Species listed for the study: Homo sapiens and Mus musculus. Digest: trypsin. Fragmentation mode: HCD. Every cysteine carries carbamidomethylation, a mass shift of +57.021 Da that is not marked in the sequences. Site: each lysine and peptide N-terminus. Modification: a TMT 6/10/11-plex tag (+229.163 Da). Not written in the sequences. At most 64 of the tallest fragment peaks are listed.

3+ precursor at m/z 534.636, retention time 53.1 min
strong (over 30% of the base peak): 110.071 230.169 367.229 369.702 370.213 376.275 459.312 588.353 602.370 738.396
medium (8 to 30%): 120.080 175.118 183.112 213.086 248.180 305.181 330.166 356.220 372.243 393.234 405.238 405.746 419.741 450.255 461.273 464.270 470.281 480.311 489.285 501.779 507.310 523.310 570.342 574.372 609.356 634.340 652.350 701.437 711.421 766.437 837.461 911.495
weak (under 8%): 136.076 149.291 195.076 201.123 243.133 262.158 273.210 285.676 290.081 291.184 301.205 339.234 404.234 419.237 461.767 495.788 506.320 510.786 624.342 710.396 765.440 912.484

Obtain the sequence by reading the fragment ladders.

For the precursor at m/z 534.636 in charge state 3+, the neutral mass is 1600.886 Da.

y series, C-terminal residue first, counted from water plus a proton (19.018):
y1 376.275: +357.257 = K(+229.16)
y2 523.310: +147.035 = M(+15.99)
y3 652.350: +129.040 = E
y4 765.440: +113.090 = L/I
The gap from the last y ion to the whole peptide (MH+) is 836.45, which corresponds to an unread stretch

b ions: N-terminus first, starting mass one proton (1.007):
b1 367.229: +366.222 = H with the terminal +229.16
b2 480.311: +113.082 = L/I
b3 609.356: +129.045 = E
b4 738.396: +129.040 = E
b5 837.461: +99.065 = V

The peptide HLEEVLEM[Oxidation]K is the match, with a theoretical mass of 1600.890 Da. Note that the steps do not separate L from I.

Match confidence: very strong, 99%
Peak assignments: [(110.071, "imm. H"), (230.169, "cleaved tag"), (262.158, "y2^2"), (305.181, "b3^2"), (339.234, "a1"), (367.229, "b1"), (369.702, "b4^2"), (376.275, "y1"), (419.237, "b5^2"), (459.312, "y2-CH4SO"), (480.311, "b2"), (523.310, "y2"), (588.353, "y3-CH4SO"), (609.356, "b3"), (634.340, "y3-H2O"), (652.350, "y3"), (701.437, "y4-CH4SO"), (738.396, "b4"), (765.440, "y4"), (837.461, "b5")]